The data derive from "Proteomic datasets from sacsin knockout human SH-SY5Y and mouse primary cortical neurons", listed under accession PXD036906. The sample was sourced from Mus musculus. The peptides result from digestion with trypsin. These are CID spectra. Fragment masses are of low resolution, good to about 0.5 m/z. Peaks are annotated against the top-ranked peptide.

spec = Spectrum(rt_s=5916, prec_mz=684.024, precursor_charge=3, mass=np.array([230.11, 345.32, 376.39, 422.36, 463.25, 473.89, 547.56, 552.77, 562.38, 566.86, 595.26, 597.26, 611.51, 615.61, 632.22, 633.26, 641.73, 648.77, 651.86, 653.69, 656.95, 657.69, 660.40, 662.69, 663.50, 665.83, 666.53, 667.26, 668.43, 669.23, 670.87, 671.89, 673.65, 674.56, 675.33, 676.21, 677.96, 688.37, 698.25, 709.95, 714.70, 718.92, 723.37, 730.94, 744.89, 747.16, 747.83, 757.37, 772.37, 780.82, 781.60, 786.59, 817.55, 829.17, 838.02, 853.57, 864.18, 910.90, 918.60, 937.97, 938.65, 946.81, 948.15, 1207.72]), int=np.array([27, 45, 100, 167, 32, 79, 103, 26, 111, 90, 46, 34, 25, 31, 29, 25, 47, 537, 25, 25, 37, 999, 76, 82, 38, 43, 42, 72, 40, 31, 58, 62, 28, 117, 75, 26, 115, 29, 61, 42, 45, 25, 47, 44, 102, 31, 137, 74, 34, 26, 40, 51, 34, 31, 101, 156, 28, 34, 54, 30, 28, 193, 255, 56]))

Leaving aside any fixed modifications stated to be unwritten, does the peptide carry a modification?
Yes, a TMT 6/10/11-plex tag on the N-terminus, carbamidomethylation on C7 and a TMT 6/10/11-plex tag on K13.

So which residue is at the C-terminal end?
Lysine [K].

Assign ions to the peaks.
376.39 y1 +K[+229.1629]
562.38 y2 +W
918.60 y5 +GWL
1207.72 y7 +C[+57.0215]E
853.57 y12++
345.32 b1 +[+229.1629]-D
422.36 b6++
566.86 b8++ +C[+57.0215]E
688.37 b10++ +GW
744.89 b11++ +L
838.02 b12++ +W
657.69 y3-H2O

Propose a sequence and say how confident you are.
[+229.1629]-DLGRGDC[+57.0215]EGWLWK[+229.1629], probability 99%